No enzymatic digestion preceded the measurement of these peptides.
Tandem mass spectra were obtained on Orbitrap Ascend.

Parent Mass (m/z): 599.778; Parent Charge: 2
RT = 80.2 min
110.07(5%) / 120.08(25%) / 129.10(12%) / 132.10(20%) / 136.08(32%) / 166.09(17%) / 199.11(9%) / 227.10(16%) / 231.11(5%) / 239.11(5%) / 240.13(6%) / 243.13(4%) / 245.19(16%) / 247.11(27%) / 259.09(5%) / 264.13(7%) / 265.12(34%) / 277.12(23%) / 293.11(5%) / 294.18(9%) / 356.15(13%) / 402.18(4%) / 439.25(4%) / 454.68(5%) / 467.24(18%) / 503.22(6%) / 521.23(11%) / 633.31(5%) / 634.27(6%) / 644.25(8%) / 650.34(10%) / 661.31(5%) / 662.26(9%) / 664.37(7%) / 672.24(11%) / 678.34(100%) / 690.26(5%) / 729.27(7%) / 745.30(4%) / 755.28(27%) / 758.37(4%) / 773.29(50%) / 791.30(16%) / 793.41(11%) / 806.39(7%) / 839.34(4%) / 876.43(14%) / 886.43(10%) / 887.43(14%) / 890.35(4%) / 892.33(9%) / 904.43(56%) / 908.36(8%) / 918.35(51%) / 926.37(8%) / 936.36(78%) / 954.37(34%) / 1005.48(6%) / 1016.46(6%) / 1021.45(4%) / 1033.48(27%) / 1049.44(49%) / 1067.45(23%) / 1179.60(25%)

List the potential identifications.
EYMEHTYLI
Est. probability: 0.99

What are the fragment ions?
* 110.07 = imm H
* 132.10 = y1
* 136.08 = imm Y
* 245.19 = y2
* 265.12 = a2
* 293.11 = b2
* 402.18 = int. HTY
* 662.26 = a5
* 672.24 = b5-18
* 690.26 = b5
* 773.29 = b6-18
* 791.30 = b6
* 926.37 = a7
* 936.36 = b7-18
* 954.37 = b7
* 1049.44 = b8-18
* 1067.45 = b8

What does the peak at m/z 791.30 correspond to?
The signal at m/z 791.30 is annotated b6: the first 6 residues (EYMEHT), charge 1+.